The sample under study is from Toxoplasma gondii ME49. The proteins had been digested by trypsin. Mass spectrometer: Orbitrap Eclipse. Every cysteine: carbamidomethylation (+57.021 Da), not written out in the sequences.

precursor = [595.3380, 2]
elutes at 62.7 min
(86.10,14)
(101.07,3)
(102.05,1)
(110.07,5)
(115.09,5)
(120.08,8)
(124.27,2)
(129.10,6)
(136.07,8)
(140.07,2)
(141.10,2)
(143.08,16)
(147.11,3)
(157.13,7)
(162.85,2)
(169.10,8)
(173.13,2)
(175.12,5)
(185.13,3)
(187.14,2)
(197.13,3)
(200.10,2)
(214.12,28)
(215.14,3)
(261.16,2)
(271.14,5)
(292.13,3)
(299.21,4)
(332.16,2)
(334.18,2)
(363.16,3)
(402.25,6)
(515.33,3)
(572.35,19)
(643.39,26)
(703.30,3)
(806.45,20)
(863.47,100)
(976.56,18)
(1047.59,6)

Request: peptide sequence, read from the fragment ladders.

The precursor at m/z 595.3380 with charge 2+ has a neutral mass of 1188.661 Da.

y series, read from the C-terminus, beginning at water plus a proton (19.018):
y1 175.12: +156.10 = R
y? 402.25: +227.13 = a gap that fits A + R, or L/I + N, or Q + V (order open)
y? 515.33: +113.08 = L/I
y? 572.35: +57.02 = G
y? 643.39: +71.04 = A
y? 806.45: +163.06 = Y
y? 863.47: +57.02 = G
y? 976.56: +113.09 = L/I
y? 1047.59: +71.03 = A
From the final y ion to the full peptide (MH+): 142.08 = a gap consistent with A + A

Stepping through the b ions from the N-terminus, beginning from a proton (1.007):
b2 143.08: +142.07 = a gap consistent with A + A
b3 214.12: +71.04 = A

These steps get as far as <gap 142.07>ALGYAGL<gap 227.13>R, leaving the gaps open. Each L may be isoleucine.

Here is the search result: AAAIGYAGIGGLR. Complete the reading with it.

142.07 Da is AA, whose residues add up to 142.074.
227.13 Da is GGL, whose residues add up to 227.127.
Total: 1188.662 Da calculated, 1188.661 Da from the precursor.

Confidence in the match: 99%
Annotated peaks: y(9) (863.47); b(3) (214.12); y(7) (643.39); y(8) (806.45); y(6) (572.35); y(10) (976.56); b(2) (143.08); immonium L/I (86.10); immonium Y (136.07); internal AI-28 (157.13); y(11) (1047.59); y(4) (402.25); a(2) (115.09); y(1) (175.12); internal AI (185.13); y(5) (515.33); internal GYA (292.13); internal IGY (334.18)